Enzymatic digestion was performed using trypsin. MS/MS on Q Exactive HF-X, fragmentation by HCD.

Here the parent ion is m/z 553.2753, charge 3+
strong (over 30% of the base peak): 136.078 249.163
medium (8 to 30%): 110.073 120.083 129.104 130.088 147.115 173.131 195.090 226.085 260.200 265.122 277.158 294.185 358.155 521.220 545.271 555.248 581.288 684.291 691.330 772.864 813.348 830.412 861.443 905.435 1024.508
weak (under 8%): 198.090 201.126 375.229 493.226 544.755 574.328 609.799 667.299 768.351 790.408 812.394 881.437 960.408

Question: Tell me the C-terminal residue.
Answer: Residue: lysine (K).

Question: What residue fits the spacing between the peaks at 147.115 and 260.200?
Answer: The spacing comes out at 113.085. That corresponds to leucine or isoleucine (L/I), residue mass 113.084.

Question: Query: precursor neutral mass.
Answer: 1656.804 Da, found by subtracting 1.00728 from the m/z and multiplying the difference by 3.

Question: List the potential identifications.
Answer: LYYGHYATDQADLK
Confidence in the match: 0.99

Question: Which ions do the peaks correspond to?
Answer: {"136.08": "immonium Y", "249.16": "a2", "147.12": "y1", "260.20": "y2", "129.10": "y1-H2O", "358.16": "int(YGH)", "110.07": "immonium H", "1024.51": "y9", "861.44": "y8", "691.33": "y12++", "130.09": "y1-NH3", "581.29": "y10++", "277.16": "b2", "772.86": "y13++", "195.09": "int(GH)", "521.22": "int(YYGH)", "790.41": "y7", "609.80": "y11++", "574.33": "y5", "375.23": "y3"}

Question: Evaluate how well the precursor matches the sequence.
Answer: Compared with the calculated m/z (553.2667), the error amounts to +15.5 ppm.

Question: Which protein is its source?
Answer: Mannose-6-phosphate isomerase (KII88_09035, A0AB35G1C0, Leuconostoc gelidum), residues 123 to 136; the same sequence is also encoded elsewhere (other genes: 2).